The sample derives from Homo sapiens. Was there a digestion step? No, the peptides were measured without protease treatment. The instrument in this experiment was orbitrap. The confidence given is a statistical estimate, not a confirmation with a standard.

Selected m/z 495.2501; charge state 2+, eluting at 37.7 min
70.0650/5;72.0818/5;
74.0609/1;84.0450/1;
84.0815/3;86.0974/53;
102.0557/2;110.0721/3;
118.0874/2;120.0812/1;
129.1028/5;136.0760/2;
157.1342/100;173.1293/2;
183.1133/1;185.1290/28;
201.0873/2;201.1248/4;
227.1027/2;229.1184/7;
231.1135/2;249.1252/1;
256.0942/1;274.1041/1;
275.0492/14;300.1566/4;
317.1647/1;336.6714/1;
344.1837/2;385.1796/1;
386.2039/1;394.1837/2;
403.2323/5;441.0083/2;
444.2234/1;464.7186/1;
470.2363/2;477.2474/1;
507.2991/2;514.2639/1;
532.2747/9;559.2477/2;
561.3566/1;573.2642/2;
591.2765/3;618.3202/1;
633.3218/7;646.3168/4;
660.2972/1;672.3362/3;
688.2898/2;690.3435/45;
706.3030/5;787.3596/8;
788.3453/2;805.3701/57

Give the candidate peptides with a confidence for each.
ALDGTEREV
Assignment confidence: very high
Not ruled out: none

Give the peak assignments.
{"a2": 157.13, "y7": 805.37, "imm L/I": 86.10, "y6": 690.34, "b2": 185.13, "y4": 532.27, "y7-18": 787.36, "y2-18": 229.12, "y5": 633.32, "y3": 403.23, "imm V": 72.08, "b3": 300.16, "y6-18": 672.34, "y1": 118.09, "y7-18^2": 394.18, "y7-17": 788.35, "imm E": 102.06, "y3-17": 386.20, "internal DGT-18": 256.09, "internal GTER": 444.22, "y5^2": 317.16, "y6-18^2": 336.67, "imm E-18": 84.05, "internal DGT": 274.10, "y4-18": 514.26, "imm T": 74.06}

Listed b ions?
b2 and b3.

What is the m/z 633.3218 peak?
The peak at m/z 633.3218 is assigned to y5, which represents the last 5 residues (TEREV), charge 1+.